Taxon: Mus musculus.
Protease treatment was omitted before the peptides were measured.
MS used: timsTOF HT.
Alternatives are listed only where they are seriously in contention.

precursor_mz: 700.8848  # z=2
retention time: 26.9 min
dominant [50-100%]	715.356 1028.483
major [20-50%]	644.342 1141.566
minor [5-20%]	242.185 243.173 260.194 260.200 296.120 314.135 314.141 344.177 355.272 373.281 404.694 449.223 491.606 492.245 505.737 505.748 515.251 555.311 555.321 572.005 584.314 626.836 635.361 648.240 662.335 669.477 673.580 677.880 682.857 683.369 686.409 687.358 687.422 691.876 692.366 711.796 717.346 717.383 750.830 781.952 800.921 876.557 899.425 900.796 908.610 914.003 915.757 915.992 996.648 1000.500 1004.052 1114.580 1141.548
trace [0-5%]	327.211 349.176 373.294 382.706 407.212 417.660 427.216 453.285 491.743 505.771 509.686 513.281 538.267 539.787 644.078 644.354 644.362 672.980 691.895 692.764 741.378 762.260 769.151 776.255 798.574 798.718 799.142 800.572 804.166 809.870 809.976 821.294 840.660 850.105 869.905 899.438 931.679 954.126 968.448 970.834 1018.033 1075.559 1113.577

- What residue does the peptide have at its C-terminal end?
  Leucine or isoleucine, symbol L/I.

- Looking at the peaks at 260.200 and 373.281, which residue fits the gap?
  Spacing 113.081 -> leucine or isoleucine (L/I), residue mass 113.084.

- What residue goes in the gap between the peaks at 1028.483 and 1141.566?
  The difference is 113.083, which corresponds to leucine or isoleucine (L/I), residue mass 113.084.

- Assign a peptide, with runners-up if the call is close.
  GLRGEAMPSELKL
Estimated probability: 0.98

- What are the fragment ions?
  y2-18 242.185
y2-17 243.173
y2 260.200
internal PSE 314.135
b3 327.211
b7-18^2 349.176
y3-18 355.272
y3 373.281
internal PSEL 427.216
b10-18^2 505.737
b5 513.281
internal PSELK 555.311
b6 584.314
y6 686.409
a7 687.358
precursor-18^2 691.876
precursor-17^2 692.366
b7 715.356
b9 899.438
y9-17 1000.500
b10 1028.483
a11 1113.577
b11 1141.566

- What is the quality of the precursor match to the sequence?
  The theoretical m/z is 700.8819, which gives an error of +4.1 ppm.

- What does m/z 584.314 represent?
  m/z: 584.314 | Ion: b6 | Description: the first 6 residues (GLRGEA), charge 1+

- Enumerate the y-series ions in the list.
  y2, y3 and y6.

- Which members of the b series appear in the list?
  b3, b5, b6, b7, b9, b10 and b11.